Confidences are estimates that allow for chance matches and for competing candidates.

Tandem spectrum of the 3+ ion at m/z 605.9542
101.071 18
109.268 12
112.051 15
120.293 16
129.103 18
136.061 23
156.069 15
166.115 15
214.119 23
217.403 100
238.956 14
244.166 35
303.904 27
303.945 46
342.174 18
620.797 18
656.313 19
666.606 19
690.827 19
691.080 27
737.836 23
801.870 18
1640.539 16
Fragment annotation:
y2 +PK: 244.166
y10++: 620.797
y11++ +A: 656.313
y12++ +Y: 737.836
y13++ +Q: 801.870
b2 +VN: 214.119
b3 +Q: 342.174
y1-H2O: 129.103
imm Q: 101.071
Interpretation: VNQYANEC(+57.02)AQEKHPK
Probability correct: 0.90
Close rivals: none in contention
Modified residues: carbamidomethylation on C8; Formula: C76H118N24O26S; Mass error: +2.1 ppm; Matched intensity: 34%; Bond coverage: 5 of 14; Taxon: Mus musculus; Order not fixed by the main ion series: V1-N2, N6-H13, P14-K15

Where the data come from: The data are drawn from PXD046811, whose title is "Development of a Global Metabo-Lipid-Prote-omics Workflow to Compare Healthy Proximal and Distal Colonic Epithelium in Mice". Sample: Mus musculus. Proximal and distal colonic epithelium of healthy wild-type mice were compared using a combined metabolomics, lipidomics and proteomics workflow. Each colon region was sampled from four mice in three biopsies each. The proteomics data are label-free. Conditions of this sample: genotype: wild type; health: healthy. The peptides result from digestion with trypsin. Tandem mass spectra were obtained on Q Exactive HF-X by means of HCD fragmentation.